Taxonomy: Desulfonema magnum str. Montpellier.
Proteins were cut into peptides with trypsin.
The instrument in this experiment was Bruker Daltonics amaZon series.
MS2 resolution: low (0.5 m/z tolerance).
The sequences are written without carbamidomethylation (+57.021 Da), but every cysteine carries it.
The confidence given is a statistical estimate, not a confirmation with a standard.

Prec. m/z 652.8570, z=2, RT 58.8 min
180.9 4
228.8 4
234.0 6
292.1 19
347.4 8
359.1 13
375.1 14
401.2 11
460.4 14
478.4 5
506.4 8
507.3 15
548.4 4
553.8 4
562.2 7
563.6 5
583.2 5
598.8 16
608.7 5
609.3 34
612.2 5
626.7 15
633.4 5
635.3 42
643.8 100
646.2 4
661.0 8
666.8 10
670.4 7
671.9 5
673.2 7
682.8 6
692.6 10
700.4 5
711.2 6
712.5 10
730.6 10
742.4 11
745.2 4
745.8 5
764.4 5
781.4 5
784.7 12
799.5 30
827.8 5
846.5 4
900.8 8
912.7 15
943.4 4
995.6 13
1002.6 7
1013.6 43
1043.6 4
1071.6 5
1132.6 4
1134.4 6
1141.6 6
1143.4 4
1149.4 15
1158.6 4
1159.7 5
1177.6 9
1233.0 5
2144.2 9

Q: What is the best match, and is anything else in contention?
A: YQTISHDLLSK
Match probability: 99%

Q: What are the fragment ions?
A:
234.0: y2+
292.1: b2+
347.4: y3+
375.1: b3-H2O+
460.4: y4+
478.4: a4+
506.4: b4+
507.3: y9++
643.8: parent-H2O++
712.5: y6+
730.6: b6+
781.4: y7-H2O+
799.5: y7+
912.7: y8+
995.6: y9-H2O+
1013.6: y9+
1043.6: a9+
1071.6: b9+
1158.6: b10+

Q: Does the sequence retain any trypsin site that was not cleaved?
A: Missed cleavages: none.

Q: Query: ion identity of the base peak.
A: m/z 643.8, ion parent-H2O++, the whole peptide after loss of water.